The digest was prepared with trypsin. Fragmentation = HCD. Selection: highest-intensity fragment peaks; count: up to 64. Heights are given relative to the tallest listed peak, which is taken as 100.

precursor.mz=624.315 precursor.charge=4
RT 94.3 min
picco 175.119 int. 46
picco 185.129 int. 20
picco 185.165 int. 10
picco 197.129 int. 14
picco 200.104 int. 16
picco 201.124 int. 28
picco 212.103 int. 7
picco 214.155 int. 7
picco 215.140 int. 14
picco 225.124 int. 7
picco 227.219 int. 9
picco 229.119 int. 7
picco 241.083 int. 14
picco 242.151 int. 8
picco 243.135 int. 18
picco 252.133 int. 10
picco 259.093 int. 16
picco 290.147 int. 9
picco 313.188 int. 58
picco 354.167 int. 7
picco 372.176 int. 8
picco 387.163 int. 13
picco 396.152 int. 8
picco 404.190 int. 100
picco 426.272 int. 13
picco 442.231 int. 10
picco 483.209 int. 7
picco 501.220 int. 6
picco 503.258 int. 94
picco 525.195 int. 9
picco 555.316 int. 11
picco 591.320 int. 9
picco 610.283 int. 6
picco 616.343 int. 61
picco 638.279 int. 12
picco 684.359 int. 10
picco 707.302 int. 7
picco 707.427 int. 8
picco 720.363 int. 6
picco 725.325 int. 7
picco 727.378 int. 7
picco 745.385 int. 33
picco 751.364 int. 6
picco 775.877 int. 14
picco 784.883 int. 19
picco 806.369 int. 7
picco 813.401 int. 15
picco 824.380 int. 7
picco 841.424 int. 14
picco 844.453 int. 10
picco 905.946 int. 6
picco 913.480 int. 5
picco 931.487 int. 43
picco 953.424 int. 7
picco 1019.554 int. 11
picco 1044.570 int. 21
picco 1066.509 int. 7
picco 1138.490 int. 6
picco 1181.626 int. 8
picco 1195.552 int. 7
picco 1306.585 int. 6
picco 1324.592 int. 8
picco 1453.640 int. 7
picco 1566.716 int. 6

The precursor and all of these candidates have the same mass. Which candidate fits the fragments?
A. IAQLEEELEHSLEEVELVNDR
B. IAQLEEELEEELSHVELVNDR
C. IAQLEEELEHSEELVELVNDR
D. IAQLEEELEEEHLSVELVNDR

Candidate D: IAQLEEELEEEHLSVELVNDR. b and y ions matched: 18 for A, 20 for B, 18 for C and 22 for D.

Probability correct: 99%
Interpreted peaks:
175.119: y1
290.147: y2
404.190: y3
503.258: y4
252.133: y4(2+)
616.343: y5
745.385: y6
844.453: y7
931.487: y8
1044.570: y9
1181.626: y10
591.320: y10(2+)
720.363: y12(2+)
784.883: y13(2+)
841.424: y14(2+)
905.946: y15(2+)
185.129: b2
313.188: b3
426.272: b4
555.316: b5
684.359: b6
813.401: b7
387.163: y3-NH3
727.378: y6-H2O
913.480: y8-H2O
775.877: y13-H2O(2+)
200.104: int. AQ
201.124: int. LS
214.155: int. QL-CO
215.140: int. LE-CO
225.124: int. LE-H2O
229.119: int. VE
241.083: int. EE-H2O
242.151: int. QL
243.135: int. LE
259.093: int. EE
354.167: int. LEE-H2O
372.176: int. LEE
396.152: int. EEH
442.231: int. AQLE
501.220: int. LEEE
525.195: int. EEEH